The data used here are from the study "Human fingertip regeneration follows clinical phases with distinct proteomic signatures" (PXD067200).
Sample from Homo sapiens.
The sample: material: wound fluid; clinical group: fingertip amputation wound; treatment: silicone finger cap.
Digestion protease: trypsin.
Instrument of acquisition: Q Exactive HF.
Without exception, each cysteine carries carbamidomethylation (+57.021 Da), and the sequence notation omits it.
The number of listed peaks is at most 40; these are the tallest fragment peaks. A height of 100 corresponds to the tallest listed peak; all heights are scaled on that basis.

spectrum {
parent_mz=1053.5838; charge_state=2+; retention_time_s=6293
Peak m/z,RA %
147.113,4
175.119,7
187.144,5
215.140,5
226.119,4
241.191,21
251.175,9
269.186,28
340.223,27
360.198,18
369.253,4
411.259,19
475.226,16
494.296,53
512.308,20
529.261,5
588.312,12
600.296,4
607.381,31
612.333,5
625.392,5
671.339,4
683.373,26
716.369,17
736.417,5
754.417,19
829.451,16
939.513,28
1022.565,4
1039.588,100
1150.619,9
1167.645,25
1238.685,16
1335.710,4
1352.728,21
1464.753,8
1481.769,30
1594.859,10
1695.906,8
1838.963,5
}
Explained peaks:
y_1 175.12
internal-TI-CO 187.14
internal-TI 215.14
internal-QP 226.12
a_2 241.19
b_2-H2O 251.18
b_2 269.19
b_3 340.22
y_3 360.20
b_4 411.26
y_4 475.23
b_5-H2O 494.30
b_5 512.31
y_5 588.31
b_6-H2O 607.38
b_6 625.39
y_6 716.37
b_7-H2O 736.42
y_7 829.45
b_9 939.51
y_9-NH3 1022.57
y_9 1039.59
y_10-NH3 1150.62
y_10 1167.65
y_11 1238.69
y_12-NH3 1335.71
y_12 1352.73
y_13-NH3 1464.75
y_13 1481.77
y_14 1594.86
y_15 1695.91
Putative peptide: (+42.01)-IIAATIENAQPILQIDNAR
Chance of being right: 0.85
Other contenders: n/a
Calculated mass: 2105.1481 Da
Intensity explained: 88%
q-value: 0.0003
Taxon: Homo sapiens
Observed mass: 2105.153 Da